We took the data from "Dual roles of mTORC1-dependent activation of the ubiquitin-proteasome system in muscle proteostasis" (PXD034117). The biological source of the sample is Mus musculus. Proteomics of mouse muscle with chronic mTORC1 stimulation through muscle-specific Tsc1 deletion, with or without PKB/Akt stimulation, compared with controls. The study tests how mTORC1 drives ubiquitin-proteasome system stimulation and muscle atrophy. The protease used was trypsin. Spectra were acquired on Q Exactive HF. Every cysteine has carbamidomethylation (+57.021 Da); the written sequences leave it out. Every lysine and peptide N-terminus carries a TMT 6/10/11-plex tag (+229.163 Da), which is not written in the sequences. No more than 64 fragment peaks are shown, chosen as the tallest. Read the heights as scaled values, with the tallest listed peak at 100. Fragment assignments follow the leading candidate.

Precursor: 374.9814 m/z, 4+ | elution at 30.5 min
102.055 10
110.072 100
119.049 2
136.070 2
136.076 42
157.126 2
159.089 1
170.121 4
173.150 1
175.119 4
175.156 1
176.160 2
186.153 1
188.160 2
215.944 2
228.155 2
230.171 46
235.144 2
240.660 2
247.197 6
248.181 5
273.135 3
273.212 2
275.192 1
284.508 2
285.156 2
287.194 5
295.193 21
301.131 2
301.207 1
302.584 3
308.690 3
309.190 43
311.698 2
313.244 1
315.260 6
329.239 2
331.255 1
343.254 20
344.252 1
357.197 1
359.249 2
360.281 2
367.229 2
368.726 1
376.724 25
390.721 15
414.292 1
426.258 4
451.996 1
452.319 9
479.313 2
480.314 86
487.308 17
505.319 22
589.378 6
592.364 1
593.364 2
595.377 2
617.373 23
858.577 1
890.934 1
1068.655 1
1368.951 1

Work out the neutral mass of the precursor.
Neutral mass = 4 × (m/z − 1.00728) = 1495.896 Da.

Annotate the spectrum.
110.07 (H immonium), 480.31 (b(2)), 230.17 (whole tag), 309.19 (b(3)(2+)), 136.08 (Y immonium), 617.37 (b(3)), 505.32 (y(2)), 343.25 (b(1)), 487.31 (y(2)-H2O), 390.72 (b(4)(2+)), 102.06 (E immonium), 452.32 (a(2)), 589.38 (a(3)), 315.26 (a(1)), 273.14 (int(HY-CO)), 240.66 (b(2)(2+)), 359.25 (y(1)-NH3), 301.13 (int(HY))

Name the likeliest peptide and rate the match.
#1 IHHYVIEK (95%)

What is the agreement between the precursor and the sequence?
The calculated m/z is 374.9802, so the error is +3.2 ppm.

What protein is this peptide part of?
Titin (Ttn, A2ASS6), residues 30269 to 30276.